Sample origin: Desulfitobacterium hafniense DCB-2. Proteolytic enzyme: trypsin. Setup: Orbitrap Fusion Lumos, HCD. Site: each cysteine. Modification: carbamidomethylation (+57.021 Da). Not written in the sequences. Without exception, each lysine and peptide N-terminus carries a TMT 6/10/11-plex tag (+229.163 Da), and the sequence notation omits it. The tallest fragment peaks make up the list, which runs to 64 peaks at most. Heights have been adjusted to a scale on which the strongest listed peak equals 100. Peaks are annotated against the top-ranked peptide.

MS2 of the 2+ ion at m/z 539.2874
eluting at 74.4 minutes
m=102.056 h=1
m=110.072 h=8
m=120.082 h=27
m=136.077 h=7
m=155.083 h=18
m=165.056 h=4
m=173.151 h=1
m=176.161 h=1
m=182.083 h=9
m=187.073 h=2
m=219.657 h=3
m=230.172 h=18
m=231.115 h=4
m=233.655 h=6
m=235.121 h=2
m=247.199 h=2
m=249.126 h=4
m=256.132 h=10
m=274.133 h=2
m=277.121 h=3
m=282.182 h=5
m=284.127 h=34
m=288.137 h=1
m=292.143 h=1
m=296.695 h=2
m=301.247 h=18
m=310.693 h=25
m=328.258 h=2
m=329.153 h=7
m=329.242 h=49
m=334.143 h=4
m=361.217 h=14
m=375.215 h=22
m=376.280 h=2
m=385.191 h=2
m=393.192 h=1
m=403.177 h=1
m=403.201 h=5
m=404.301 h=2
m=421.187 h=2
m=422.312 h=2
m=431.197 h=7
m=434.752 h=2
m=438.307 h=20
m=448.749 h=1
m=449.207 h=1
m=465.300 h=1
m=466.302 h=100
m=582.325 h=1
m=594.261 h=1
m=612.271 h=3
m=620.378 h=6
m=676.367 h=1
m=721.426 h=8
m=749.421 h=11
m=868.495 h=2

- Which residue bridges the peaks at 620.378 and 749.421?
  Gap: 129.043 | Match: glutamate (E) | Residue mass: 129.043

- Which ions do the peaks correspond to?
  imm(E) (102.056); imm(H) (110.072); imm(F) (120.082); imm(Y) (136.077); int. PG (155.083); y1 (182.083); int. GE (187.073); cleaved tag (230.172); int. HP (235.121); int. EF-CO (249.126); int. EF (277.121); int. PGE (284.127); int. HPG (292.143); a1 (301.247); b4++ (310.693); y2 (329.153); b1 (329.242); int. GEF (334.143); b5++ (375.215); int. HPGE (421.187); int. PGEF (431.197); a2 (438.307); b6++ (448.749); b2 (466.302); y5-H2O (594.261); y5 (612.271); b4 (620.378); a5 (721.426); b5 (749.421)

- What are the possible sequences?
  VHPGEFY 0.90